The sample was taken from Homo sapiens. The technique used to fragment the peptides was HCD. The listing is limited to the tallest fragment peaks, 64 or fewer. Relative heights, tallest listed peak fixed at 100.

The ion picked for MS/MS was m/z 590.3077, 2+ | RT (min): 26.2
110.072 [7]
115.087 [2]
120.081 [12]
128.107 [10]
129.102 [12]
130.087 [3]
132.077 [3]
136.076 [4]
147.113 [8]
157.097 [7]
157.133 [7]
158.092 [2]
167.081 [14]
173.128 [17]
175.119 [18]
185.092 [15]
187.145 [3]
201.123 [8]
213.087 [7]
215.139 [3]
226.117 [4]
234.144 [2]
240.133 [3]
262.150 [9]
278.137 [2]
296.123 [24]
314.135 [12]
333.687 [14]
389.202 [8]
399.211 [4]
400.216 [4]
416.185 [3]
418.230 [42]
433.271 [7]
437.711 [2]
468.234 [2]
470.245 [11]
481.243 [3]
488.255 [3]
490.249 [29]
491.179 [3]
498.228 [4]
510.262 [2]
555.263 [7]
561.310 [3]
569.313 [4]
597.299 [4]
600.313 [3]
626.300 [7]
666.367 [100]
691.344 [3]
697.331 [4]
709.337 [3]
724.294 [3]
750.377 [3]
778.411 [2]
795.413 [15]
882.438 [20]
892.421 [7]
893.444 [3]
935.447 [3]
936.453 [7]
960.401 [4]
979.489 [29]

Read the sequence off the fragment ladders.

Given a precursor m/z of 590.3077 and a charge of 2+, the neutral mass equals 1178.601 Da.

y ladder (C-terminus first), start = water + proton (19.018):
y1 175.119: +156.101 = R
y2 262.150: +87.031 = S
y3 399.211: +137.061 = H
y4 470.245: +71.034 = A
y5 569.313: +99.068 = V
y6 666.367: +97.054 = P
y7 795.413: +129.046 = E
y8 882.438: +87.025 = S
y9 979.489: +97.051 = P
From the last y ion up to MH+: 200.12 = a gap that fits L/I + S, or T + V (order open)

Together the steps give (200.12 Da)PSEPVAHSR, with each open stretch written as its mass.

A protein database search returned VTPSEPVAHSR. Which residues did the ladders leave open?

200.12 Da is VT, whose residues add up to 200.116.
Total: 1178.604 Da calculated, 1178.601 Da from the precursor.

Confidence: confident
Explained peaks:
immonium H	110.072
int(PS-28)	157.097
y1-17	158.092
int(PS-18)	167.081
a2	173.128
y1	175.119
int(PS)	185.092
b2	201.123
y2	262.150
int(PSE-18)	296.123
int(PSE)	314.135
y6^2	333.687
y7-18^2	389.202
y3	399.211
y4	470.245
y9-18^2	481.243
y9^2	490.249
y5	569.313
y6	666.367
y7	795.413
y8	882.438
y9	979.489